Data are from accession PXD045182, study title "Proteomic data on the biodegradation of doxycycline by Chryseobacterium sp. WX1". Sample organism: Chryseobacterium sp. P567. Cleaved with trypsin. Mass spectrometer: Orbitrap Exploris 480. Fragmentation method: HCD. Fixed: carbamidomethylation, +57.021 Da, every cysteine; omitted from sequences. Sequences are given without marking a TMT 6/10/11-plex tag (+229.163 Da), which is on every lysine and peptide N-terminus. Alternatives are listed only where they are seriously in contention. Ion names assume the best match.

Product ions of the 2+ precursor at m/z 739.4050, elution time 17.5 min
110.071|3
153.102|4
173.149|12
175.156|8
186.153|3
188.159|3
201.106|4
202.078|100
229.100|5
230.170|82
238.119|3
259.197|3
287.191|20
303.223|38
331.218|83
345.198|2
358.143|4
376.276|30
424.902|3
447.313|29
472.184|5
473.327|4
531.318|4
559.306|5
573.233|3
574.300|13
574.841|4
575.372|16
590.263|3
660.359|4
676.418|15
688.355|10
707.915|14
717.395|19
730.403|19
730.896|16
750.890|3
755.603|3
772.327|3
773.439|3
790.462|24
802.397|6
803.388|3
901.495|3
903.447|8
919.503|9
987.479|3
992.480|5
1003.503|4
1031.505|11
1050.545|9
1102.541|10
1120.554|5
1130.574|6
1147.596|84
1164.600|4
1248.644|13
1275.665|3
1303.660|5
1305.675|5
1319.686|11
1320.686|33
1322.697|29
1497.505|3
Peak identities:
201.106	int PM-CO
229.100	int PM
230.170	intact tag
303.223	a1
331.218	b1
358.143	int PME
376.276	y1
447.313	y2
472.184	int PMEN
531.318	a3
559.306	b3
573.233	int PMENT
574.300	y8^2
575.372	y3
660.359	a4
676.418	y4
688.355	b4
730.403	p-H2O^2
730.896	p-NH3^2
773.439	y5-NH3
790.462	y5
802.397	b5
901.495	y6-H2O
903.447	b6
919.503	y6
1003.503	a7
1031.505	b7
1050.545	y7
1102.541	b8
1130.574	y8-NH3
1147.596	y8
Rank 1: TPMENTQAK
Assignment confidence: near certain
Mods: only the fixed ones
Elemental formula: C57[13C]8H110N14[15N]2O20S
Theoretical neutral mass: 1476.8012 Da
Precursor mass error: -3.9 ppm
Intensity explained: 62%
Backbone bonds with an ion: 8 of 8
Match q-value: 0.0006
Protein: peptide-methionine (R)-S-oxide reductase (msrB, A0A411DRI3)
Residues: 26-34
Observed mass: 1476.795 Da